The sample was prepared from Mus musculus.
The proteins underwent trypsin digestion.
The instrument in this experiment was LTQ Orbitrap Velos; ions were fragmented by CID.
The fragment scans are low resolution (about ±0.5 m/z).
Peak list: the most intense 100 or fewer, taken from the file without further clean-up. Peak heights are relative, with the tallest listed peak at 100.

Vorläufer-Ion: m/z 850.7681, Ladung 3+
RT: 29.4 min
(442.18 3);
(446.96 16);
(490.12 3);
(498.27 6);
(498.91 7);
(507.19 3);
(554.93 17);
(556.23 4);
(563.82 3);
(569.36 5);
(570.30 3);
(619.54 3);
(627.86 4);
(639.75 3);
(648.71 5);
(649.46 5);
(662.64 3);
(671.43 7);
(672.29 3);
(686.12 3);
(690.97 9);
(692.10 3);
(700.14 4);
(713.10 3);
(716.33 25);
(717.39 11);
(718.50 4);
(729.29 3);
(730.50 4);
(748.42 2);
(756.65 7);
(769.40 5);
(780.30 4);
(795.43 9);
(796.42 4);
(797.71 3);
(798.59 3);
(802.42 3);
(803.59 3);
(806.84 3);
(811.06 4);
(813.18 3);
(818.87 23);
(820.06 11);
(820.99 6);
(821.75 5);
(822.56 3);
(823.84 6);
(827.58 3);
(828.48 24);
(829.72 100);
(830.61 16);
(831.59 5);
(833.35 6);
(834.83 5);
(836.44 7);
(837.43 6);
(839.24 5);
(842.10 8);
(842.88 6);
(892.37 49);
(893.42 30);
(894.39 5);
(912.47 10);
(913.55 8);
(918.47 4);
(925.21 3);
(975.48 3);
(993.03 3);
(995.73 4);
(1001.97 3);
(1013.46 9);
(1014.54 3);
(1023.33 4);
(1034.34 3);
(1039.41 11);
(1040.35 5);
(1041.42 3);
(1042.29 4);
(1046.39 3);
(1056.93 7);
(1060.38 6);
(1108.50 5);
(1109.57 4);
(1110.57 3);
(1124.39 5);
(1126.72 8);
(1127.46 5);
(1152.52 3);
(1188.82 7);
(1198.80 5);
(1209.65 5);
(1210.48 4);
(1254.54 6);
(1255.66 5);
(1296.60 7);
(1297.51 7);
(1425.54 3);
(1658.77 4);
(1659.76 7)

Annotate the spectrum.
892.37  y7
446.96  y7++
1039.41  y8 +M(+15.99)
1152.52  y9 +L
1296.60  y11 +SG
769.40  y13++ +LQ
716.33  b5
912.47  b7 +PV
1013.46  b8 +T
1126.72  b9 +L
627.86  b10++ +Q
1658.77  b14
829.72  b14++
690.97  b12-H2O++
795.43  y6 or b6-H2O
717.39  b5 13C
893.42  y7 13C
1014.54  b8 13C
1040.35  y8 13C
1297.51  y11 13C

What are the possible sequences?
{"(+229.16)-AETANPVTLQSGLM(+15.99)PPEHQER": "99%"}

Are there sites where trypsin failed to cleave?
None were missed.

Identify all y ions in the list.
y7, y8, y9, y11 and y13.

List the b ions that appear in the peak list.
b5, b7, b8, b9, b10 and b14.

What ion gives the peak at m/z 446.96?
Identity of m/z 446.96: y7++ - the last 7 residues (PPEHQER), charge 2+.